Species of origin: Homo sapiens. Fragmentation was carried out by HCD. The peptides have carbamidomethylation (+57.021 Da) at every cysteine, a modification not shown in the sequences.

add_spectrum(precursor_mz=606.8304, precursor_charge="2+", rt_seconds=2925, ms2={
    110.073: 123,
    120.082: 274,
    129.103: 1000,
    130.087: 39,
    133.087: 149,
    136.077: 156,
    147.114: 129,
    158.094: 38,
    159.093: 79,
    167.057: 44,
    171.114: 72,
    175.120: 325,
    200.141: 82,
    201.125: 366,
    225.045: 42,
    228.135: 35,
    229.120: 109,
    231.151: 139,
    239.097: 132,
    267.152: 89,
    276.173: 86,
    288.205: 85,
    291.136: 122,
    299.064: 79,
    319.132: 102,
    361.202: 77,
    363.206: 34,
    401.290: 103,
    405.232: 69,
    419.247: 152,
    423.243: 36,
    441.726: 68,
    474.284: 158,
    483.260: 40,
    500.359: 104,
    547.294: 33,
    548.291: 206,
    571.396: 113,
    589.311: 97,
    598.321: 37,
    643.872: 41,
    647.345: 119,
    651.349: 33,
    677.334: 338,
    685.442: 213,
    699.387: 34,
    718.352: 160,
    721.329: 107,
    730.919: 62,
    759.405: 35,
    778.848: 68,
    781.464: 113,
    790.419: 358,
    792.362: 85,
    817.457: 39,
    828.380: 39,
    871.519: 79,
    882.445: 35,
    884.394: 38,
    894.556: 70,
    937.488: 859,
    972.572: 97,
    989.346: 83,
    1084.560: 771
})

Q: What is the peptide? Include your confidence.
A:
- KFFIEEMIR (prob. 0.99)

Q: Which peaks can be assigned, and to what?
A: y1 = 175.120, y2 = 288.205, y3 = 419.247, y4 = 548.291, y5 = 677.334, y6 = 790.419, y7 = 937.488, y8 = 1084.560, b2 = 276.173, b3 = 423.243, y1-NH3 = 158.094, b3-H2O = 405.232, p-NH3²⁺ = 598.321, immonium F = 120.082

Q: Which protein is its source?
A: UDP-glucose 4-epimerase (GALE, Q14376), residues 161 to 169.

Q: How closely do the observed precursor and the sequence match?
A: By calculation the m/z is 606.8259, which means an error of +7.4 ppm.